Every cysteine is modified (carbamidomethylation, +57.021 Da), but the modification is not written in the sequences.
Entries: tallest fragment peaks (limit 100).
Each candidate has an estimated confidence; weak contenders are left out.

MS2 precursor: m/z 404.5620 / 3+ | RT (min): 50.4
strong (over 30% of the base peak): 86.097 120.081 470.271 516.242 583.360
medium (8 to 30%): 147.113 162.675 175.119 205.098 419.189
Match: RIAELLPEDR
Posterior probability: 0.99
Other possibilities: none close
Mods: none
Chemical formula: C52H90N16O17
Monoisotopic mass: 1210.6670 Da
Error: -2.3 ppm
Intensity explained: 67%
Bonds covered: 5 of 9
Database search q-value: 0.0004
Neutral mass: 1210.664 Da
Assignments: 86.097 (immonium L/I), 175.119 (y1), 419.189 (y3), 470.271 (b4), 516.242 (y4), 583.360 (b5)

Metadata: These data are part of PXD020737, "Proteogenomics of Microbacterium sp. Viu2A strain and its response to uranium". The sample was prepared from Microbacterium sp. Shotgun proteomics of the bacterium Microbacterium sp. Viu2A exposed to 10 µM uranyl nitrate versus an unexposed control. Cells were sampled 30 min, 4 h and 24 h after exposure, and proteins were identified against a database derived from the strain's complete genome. Conditions of this sample: strain: Viu2A. Peptides were produced with trypsin as the protease. MS instrument: Q Exactive HF.